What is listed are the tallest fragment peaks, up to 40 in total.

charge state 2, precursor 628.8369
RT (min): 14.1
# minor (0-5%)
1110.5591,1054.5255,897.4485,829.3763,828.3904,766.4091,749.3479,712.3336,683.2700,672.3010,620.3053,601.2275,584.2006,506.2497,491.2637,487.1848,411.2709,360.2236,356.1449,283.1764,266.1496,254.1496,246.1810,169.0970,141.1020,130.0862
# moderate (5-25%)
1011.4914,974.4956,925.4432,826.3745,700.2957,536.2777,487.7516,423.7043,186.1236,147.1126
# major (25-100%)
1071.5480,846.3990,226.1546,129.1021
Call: GKPKPEEMNVK, probability 0.99
PTMs: none
Chemical formula: C54H93N15O17S
Monoisotopic mass: 1255.6595 Da
Share of listed intensity explained: 95%
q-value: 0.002
Precursor neutral mass: 1255.659 Da
Stretches of unproven order: G1-K2
Labelled peaks: {"129.1021": "y1-H2O", "130.0862": "y1-NH3", "147.1126": "y1", "169.0970": "b2-NH3", "186.1236": "b2", "226.1546": "internal-KP", "246.1810": "y2", "266.1496": "b3-NH3", "283.1764": "b3", "356.1449": "internal-PEE", "360.2236": "y3", "411.2709": "b4", "423.7043": "y7++", "487.1848": "internal-PEEM", "487.7516": "y8++", "491.2637": "y4", "506.2497": "b9++", "536.2777": "y9++", "601.2275": "internal-PEEMN", "620.3053": "y5", "700.2957": "internal-PEEMNV", "712.3336": "internal-PKPEEM", "749.3479": "y6", "766.4091": "b7", "828.3904": "y7-H2O", "829.3763": "y7-NH3", "846.3990": "y7", "897.4485": "b8", "974.4956": "y8", "1011.4914": "b9", "1054.5255": "y9-NH3", "1071.5480": "y9", "1110.5591": "b10"}

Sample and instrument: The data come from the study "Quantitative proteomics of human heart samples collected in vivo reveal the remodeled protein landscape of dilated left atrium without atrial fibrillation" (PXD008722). Organism: Homo sapiens. Experimental condition: material: right atrium biopsy; clinical group: mitral valve regurgitation; fraction: 9. The digesting enzyme was trypsin. How were the spectra acquired? On Q Exactive, using HCD.